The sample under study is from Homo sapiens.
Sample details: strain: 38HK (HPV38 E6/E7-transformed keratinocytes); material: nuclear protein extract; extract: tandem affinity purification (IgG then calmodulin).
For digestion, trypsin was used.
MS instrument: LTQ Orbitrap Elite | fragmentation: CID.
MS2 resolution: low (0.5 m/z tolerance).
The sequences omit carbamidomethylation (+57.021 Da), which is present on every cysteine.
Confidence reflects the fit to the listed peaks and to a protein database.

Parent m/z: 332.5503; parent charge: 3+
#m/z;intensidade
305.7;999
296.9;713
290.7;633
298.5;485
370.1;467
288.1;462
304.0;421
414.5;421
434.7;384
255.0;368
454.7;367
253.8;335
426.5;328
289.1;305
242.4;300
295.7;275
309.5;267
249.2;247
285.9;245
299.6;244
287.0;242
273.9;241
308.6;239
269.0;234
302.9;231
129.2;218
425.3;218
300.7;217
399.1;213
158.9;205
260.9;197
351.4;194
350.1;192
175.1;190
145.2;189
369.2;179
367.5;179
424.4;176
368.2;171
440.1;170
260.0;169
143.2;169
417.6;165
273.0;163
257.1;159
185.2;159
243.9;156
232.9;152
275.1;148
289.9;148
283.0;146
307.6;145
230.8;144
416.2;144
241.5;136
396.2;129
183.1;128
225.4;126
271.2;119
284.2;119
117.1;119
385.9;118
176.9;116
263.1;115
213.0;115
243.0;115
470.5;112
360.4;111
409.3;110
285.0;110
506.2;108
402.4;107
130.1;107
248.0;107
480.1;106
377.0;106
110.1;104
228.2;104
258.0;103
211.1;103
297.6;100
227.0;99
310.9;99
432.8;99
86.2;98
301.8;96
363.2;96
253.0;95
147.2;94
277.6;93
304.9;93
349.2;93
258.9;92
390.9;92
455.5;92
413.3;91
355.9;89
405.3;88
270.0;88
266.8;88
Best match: SGLKPPLRK (0.99)
Modifications: none | Formula: C45H82N14O11 | Monoisotopic mass: 994.6287 Da | Bonds covered: 7 of 8 | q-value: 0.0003 | Neutral mass: 994.629 Da
Ion assignments: 86.2 is imm(L/I), 147.2 is y1, 242.4 is b5 2+, 290.7 is b6 2+, 305.7 is y5 2+, 370.1 is y6 2+, 416.2 is y3, 426.5 is y7 2+, 454.7 is y8 2+